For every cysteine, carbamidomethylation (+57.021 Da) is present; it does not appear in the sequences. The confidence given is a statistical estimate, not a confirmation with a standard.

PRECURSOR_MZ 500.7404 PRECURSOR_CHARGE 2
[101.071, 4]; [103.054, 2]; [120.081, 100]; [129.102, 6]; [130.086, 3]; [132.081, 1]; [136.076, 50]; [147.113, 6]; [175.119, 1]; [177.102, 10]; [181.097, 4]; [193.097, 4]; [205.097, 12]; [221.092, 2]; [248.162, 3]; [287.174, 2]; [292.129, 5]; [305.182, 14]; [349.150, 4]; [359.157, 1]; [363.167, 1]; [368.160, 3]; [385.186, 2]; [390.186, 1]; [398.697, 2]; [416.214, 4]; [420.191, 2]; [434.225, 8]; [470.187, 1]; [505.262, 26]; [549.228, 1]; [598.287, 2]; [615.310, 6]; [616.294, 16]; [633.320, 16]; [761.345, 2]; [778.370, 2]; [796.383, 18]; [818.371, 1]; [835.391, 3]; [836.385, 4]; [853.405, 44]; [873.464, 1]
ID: FGYQAEGTK, 99%
Modified residues: none; Elemental formula: C45H65N11O15; Calculated monoisotopic mass: 999.4662 Da; Mass error: +0.1 ppm; Share of listed intensity explained: 95%; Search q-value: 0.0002; Taxon: Saccharomyces cerevisiae; Neutral mass: 999.466 Da; Stretches of unproven order: none
Identified fragments: imm F = 120.081 | imm Y = 136.076 | y8 = 853.405 | y5 = 505.262 | y7 = 796.383 | y6-NH3 = 616.294 | y6 = 633.320 | y3 = 305.182 | b2 = 205.097 | a2 = 177.102 | y4 = 434.225 | y6-H2O = 615.310 | y1-H2O = 129.102 | y1 = 147.113 | internal YQ = 292.129 | y4-H2O = 416.214 | y8-NH3 = 836.385 | internal GY-CO = 193.097 | imm Q = 101.071 | internal GYQ = 349.150 | y1-NH3 = 130.086 | y8-H2O = 835.391 | b3 = 368.160 | y2 = 248.162 | internal GYQA = 420.191 | y7++ = 398.697 | internal GY = 221.092 | y7-H2O = 778.370 | y3-H2O = 287.174 | internal AEGT = 359.157 | internal YQA = 363.167 | y7-NH3++ = 390.186

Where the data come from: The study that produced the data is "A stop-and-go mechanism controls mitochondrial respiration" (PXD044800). The sample comes from Saccharomyces cerevisiae. Sample details: material: mitochondria. enzyme=trypsin. Mass spectrometer: Orbitrap Exploris 480.